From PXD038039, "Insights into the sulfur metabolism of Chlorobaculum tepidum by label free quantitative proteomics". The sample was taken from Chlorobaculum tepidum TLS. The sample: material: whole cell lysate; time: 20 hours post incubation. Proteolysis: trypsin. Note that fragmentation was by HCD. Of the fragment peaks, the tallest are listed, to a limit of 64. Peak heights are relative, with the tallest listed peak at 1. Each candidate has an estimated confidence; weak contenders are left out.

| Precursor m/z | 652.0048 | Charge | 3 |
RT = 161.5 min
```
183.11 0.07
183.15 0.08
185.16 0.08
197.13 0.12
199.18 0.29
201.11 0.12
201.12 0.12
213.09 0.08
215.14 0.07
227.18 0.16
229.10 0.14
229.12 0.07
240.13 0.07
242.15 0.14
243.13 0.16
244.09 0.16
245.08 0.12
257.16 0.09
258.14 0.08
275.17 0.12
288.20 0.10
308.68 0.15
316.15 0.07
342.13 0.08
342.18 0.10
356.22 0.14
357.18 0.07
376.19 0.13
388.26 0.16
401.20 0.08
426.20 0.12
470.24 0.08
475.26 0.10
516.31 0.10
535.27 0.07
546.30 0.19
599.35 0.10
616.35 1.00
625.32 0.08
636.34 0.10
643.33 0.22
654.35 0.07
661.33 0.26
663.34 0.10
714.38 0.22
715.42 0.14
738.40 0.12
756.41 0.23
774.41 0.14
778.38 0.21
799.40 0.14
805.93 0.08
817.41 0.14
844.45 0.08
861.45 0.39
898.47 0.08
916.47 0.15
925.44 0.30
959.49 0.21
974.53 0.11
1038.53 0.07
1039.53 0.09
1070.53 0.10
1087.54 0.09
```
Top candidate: EGKEPIYVIFDM(ox)VEIR
Match confidence: 98%
PTMs: oxidation on M12
Chemical formula: C89H140N20O27S
Calculated mass: 1952.9918 Da
Mass error: +0.4 ppm
Matched intensity: 29%
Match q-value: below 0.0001
Source protein: Uncharacterized protein (CT1940, Q8KB51)
Precursor neutral mass: 1952.993 Da
Order not shown by the fragments: E1-I6, V13-E14, I15-R16
Peak labels:
y2 288.20
b4-H2O 426.20
y4 516.31
y5-CH4SO 599.35
b6-H2O 636.34
b6 654.35
y5 663.34
y6-CH4SO 714.38
y6 778.38
b7-H2O 799.40
b7 817.41
y7-CH4SO 861.45
b8-H2O 898.47
b8 916.47
y7 925.44
y8-CH4SO 974.53
y8 1038.53
y8 isotope 1039.53
Looks chimeric with: ILELDTALQDEVPMLQK [z=3] - b2 227.18, y2 275.17, b3 356.22, y3 388.26, y5 616.35, y6 715.42, b7 756.41, y7 844.45, y8 959.49, y9 1087.54